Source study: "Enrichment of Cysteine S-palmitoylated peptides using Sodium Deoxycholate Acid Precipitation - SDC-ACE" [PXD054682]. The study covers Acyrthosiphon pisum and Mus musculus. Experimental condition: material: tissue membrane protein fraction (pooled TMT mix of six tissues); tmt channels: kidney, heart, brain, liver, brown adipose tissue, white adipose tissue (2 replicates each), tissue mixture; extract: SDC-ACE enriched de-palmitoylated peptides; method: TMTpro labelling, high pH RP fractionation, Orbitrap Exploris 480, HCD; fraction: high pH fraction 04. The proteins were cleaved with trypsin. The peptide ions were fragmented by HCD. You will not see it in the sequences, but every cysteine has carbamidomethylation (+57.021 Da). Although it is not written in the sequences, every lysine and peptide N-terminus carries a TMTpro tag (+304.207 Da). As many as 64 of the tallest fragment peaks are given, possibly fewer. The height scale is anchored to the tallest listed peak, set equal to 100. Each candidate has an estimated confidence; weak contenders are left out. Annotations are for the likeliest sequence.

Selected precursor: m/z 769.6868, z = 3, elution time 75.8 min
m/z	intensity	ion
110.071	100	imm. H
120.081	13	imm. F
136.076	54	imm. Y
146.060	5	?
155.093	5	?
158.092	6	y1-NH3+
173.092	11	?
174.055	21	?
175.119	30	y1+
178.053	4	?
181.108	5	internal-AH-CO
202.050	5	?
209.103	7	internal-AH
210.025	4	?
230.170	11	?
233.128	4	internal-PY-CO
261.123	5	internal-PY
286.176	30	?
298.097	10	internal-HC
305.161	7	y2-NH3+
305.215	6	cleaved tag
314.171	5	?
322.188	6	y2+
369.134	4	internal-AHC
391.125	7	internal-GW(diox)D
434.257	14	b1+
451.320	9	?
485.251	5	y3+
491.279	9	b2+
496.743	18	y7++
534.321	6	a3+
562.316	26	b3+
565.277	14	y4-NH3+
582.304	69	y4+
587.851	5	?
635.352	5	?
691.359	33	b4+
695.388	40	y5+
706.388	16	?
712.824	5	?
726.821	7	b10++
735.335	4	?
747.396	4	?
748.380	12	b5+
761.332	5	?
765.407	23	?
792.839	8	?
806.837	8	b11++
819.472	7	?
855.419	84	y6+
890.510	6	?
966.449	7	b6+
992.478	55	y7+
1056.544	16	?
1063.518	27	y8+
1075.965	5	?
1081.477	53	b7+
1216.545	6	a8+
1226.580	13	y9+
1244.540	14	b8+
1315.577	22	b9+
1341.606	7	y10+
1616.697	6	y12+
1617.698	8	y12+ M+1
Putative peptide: EGAEGW(diox)DYAHCLPYFR 0.90
Mods: dioxidation on W6
Precursor mass error: -0.1 ppm
Intensity explained: 79%
Backbone bonds with an ion: 15 of 15
Source protein: Choline dehydrogenase, mitochondrial (Chdh, Q8BJ64)
Protein positions: 155-170
Organism: Mus musculus
Order not shown by the fragments: none